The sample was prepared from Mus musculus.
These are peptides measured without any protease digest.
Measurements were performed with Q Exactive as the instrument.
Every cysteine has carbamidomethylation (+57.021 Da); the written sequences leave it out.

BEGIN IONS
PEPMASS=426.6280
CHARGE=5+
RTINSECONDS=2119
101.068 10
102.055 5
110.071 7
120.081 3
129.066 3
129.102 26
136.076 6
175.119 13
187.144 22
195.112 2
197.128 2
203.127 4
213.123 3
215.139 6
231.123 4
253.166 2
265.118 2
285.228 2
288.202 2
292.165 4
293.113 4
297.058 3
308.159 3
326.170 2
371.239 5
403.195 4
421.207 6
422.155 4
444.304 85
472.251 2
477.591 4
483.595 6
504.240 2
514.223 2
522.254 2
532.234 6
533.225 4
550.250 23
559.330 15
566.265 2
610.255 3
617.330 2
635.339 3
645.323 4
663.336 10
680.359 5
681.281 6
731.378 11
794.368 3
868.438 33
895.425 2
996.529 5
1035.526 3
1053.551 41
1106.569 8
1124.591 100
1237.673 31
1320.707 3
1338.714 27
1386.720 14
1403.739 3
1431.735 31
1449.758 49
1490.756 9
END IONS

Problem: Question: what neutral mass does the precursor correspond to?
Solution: The expression (m/z − 1.00728) × 5 evaluates to 2128.104 Da.

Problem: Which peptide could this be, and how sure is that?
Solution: KYEELQTLAGKHGDDLRR
Match confidence: 99%

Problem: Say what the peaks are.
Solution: 1124.591 y10, 444.304 y3, 1449.758 y13-NH3, 1053.551 y9, 868.438 y7, 1237.673 y11, 1338.714 y12, 550.250 b4, 187.144 int. TL-CO, 559.330 y4, 175.119 y1, 731.378 y6, 663.336 b5, 110.071 H immonium, 136.076 Y immonium, 215.139 int. TL, 532.234 b4-H2O, 421.207 b3, 996.529 y8, 102.055 E immonium, 403.195 b3-H2O, 533.225 b4-NH3, 645.323 b5-H2O, 292.165 b2, 422.155 int. YEE, 293.113 int. YE, 1320.707 y12-H2O, 129.066 int. AG, 635.339 a5, 522.254 a4, 197.128 int. TL-H2O, 265.118 int. YE-CO

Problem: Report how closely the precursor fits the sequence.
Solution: The theoretical value, m/z 426.6278, yields a relative error of +0.5 ppm.

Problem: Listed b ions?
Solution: b2, b3, b4 and b5.

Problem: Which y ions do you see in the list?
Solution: y1, y3, y4, y6, y7, y8, y9, y10, y11 and y12.